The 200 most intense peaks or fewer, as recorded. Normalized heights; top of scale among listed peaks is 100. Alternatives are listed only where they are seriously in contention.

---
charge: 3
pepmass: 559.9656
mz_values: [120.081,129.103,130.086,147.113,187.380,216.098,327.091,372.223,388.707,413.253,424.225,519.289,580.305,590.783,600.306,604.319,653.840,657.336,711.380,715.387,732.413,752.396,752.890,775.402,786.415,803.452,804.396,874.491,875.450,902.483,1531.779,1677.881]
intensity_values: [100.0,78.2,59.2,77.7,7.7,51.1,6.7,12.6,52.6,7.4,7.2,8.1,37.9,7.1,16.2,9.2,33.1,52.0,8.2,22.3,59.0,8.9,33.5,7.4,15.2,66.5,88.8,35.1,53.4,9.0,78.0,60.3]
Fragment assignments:
  147.11 y1
  372.22 y3
  519.29 y4
  732.41 y6
  803.45 y7
  874.49 y8
  216.10 b2
  600.31 b5
  657.34 b6
  804.40 b7
  875.45 b8
  580.31 b11^2
  653.84 b12^2
  1531.78 b14
  129.10 y1-H2O
  130.09 y1-NH3
  715.39 y6-NH3
  786.42 y7-NH3
  1677.88 prec
  120.08 immonium F
Peptide: TNIRDGFAAGRFPQK - almost certain, 99%
Modified residues: none
Molecular formula: C74H116N24O21
Intensity explained: 86%
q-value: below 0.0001
Organism: Nitrososphaera viennensis
Order not shown by the fragments: T1-N2, I3-D5, G10-R11, P13-Q14

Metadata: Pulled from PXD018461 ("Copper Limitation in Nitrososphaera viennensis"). Organism of origin: Nitrososphaera viennensis EN76. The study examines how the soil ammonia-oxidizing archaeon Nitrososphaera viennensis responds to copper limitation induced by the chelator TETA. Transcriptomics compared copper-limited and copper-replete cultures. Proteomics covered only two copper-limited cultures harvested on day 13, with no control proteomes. The sample: strain: EN76; material: cells; treatment: copper limitation (TETA chelator); time: 13 days; extract: TRIzol protein extract. Proteins were cut into peptides with trypsin. Instrument: Q Exactive Plus. Multiply charged fragments may be listed at their singly charged m/z, since the data were charge-deconvoluted.